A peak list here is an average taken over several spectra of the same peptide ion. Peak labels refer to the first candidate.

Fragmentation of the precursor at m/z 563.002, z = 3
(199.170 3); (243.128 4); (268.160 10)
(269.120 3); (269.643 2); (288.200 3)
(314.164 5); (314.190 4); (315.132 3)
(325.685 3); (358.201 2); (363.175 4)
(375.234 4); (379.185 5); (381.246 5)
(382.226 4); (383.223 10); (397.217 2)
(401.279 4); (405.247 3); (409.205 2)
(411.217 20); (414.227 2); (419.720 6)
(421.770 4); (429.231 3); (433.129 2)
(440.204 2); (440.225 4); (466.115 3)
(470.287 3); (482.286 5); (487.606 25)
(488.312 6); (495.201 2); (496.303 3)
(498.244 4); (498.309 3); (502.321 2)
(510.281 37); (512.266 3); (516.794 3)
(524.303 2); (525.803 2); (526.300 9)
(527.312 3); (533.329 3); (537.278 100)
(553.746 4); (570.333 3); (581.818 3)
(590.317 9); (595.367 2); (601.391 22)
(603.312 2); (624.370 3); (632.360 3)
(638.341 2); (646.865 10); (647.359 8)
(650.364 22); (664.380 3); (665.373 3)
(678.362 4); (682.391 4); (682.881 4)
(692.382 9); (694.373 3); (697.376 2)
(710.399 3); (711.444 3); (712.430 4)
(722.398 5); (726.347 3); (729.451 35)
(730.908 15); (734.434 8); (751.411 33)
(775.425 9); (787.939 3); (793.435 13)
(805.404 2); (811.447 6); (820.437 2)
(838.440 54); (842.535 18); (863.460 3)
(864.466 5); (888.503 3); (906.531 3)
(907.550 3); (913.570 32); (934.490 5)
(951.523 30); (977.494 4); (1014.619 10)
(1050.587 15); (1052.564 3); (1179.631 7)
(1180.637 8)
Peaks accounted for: 440.225 [y3 +HQR], 537.278 [y4 +P], 650.364 [y5 +L], 325.685 [y5++], 751.411 [y6 +T], 838.440 [y7 +S], 419.720 [y7++], 951.523 [y8 +L], 1050.587 [y9 +V], 525.803 [y9++], 1179.631 [y10 +E], 590.317 [y10++], 646.865 [y11++ +I], 682.391 [y12++ +A], 730.908 [y13++ +P], 487.606 [y13+++], 820.437 [y7-H2O], 411.217 [y7-NH3++], 934.490 [y8-NH3], 516.794 [y9-H2O++], 581.818 [y10-NH3++], 638.341 [y11-NH3++], 722.398 [y13-NH3++], 243.128 [internal IE], 314.164 [internal AIE], 363.175 [internal PHQ], 429.231 [internal EVLS], 510.281 [internal PAIEV], 647.359 [y11++ 13C], 682.881 [y12++ 13C], 1180.637 [y10 13C]
Ranking:
  LLPAIEVLSTLPHQR - confident, 99%
Mods: none | Elemental formula: C77H131N21O21 | Explained intensity: 55% | Cleavages seen: 11 of 14

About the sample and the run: The material is from Zea mays. Precursors were fragmented using CID.